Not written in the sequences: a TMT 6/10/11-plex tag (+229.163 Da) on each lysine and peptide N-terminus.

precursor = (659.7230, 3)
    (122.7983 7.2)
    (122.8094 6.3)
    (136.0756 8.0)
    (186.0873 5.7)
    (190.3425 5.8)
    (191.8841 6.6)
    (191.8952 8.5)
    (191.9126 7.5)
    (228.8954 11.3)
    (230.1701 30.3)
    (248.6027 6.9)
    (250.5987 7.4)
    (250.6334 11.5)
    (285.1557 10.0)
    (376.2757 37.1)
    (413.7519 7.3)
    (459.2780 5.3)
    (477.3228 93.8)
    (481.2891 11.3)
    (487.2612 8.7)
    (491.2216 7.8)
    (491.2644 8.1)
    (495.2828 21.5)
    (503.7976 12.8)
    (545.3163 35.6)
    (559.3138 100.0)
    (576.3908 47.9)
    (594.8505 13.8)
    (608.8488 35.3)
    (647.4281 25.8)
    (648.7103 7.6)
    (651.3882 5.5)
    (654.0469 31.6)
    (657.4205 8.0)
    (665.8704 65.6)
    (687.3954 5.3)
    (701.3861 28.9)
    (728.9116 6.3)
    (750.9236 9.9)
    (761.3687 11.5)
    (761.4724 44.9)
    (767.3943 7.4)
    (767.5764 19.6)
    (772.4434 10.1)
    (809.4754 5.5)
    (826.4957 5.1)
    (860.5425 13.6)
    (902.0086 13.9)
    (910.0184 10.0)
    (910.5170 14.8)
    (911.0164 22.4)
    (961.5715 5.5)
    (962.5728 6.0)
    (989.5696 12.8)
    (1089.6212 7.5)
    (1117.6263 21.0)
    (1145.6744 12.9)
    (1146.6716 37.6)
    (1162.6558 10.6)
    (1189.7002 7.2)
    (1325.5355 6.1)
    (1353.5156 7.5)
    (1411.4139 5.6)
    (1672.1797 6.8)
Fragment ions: 376.2757 (y(1) +K) | 477.3228 (y(2) +T) | 576.3908 (y(3) +V) | 647.4281 (y(4) +A) | 761.4724 (y(5) +N) | 860.5425 (y(6) +V) | 826.4957 (b(5)) | 413.7519 (b(5)++) | 989.5696 (b(6) +Y) | 495.2828 (b(6)++) | 1117.6263 (b(7) +Q) | 559.3138 (b(7)++) | 608.8488 (b(8)++ +V) | 665.8704 (b(9)++ +N) | 701.3861 (b(10)++ +A) | 750.9236 (b(11)++ +V) | 809.4754 (b(5)-NH3) | 961.5715 (a(6)) | 1089.6212 (a(7)) | 654.0469 (precursor-NH3+++) | 186.0873 (internal-NA) | 285.1557 (internal-VNA) | 136.0756 (imm. Y) | 230.1701 (cleaved tag) | 962.5728 (a(6) iso1)
Peptide candidates:
* RPELTYQVNAVTK	0.99
Calculated monoisotopic mass: 1976.1461 Da
Matched intensity: 62%
Bonds covered: 8 of 12
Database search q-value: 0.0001
Source protein: Lipid II isoglutaminyl synthase (glutamine-hydrolyzing) subunit MurT (murT, A0AAX0K228)
Taxon: Lacticaseibacillus rhamnosus
Measured neutral mass: 1976.147 Da
Order not shown by the fragments: R1-T5

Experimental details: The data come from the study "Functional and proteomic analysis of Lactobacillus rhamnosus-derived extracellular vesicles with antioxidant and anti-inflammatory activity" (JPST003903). Organism(s): Lacticaseibacillus rhamnosus. The sample: strain: BS-Pro-8 (KCTC 15876BP); material: bacterial vesicles (extracellular vesicles and cell-derived vesicles, pooled); method: TMT 6-plex, nano-LC C18, Orbitrap Exploris 480; tmt channels: extracellular vesicles and cell-derived vesicles. Cleaved with trypsin. Fragmentation by HCD.